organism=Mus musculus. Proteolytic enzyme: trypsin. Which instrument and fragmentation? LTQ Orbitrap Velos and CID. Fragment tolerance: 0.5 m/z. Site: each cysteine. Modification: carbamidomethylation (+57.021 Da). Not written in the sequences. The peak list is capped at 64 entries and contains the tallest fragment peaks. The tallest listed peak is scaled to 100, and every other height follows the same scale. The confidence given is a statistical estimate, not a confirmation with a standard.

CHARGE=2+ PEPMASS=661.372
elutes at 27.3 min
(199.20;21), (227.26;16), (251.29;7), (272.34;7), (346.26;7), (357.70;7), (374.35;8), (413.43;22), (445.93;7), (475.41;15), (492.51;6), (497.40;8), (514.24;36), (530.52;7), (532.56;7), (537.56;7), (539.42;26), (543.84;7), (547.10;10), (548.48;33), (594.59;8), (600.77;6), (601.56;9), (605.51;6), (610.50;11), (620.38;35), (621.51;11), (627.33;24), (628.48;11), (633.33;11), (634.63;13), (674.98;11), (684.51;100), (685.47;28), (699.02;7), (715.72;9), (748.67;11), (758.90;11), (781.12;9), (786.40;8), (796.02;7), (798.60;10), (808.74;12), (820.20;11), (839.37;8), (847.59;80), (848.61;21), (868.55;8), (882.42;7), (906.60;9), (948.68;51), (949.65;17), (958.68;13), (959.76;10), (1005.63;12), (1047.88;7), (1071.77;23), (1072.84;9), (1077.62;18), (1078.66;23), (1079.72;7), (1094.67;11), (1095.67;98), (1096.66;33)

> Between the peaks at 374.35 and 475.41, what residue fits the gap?
The interval measures 101.06 and matches threonine (T), residue mass 101.05.

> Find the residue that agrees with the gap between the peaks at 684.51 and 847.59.
Spacing 163.08 -> tyrosine (Y), residue mass 163.06.

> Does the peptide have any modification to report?
Yes, report a heavy SILAC label on K12.

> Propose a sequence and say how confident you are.
LIFTYGLTNSGK[Label:13C(6)15N(2)] - firm, 99%

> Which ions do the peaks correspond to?
199.20  a2
227.26  b2
346.26  a3
374.35  b3
413.43  y4
475.41  b4
497.40  y5-17
514.24  y5
548.48  y10^2
610.50  a5 or y6-17
620.38  b5-18
621.51  b5-18 iso1
627.33  y6
628.48  y6 iso1
684.51  y7
685.47  y7 iso1
808.74  b7
847.59  y8
848.61  y8 iso1
948.68  y9
949.65  y9 iso1
1005.63  b9-18
1077.62  y10-18
1078.66  y10-17
1079.72  y10-17 iso1
1095.67  y10
1096.66  y10 iso1

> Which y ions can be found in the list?
y4, y5, y6, y7, y8, y9 and y10.

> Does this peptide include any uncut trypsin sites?
No, none.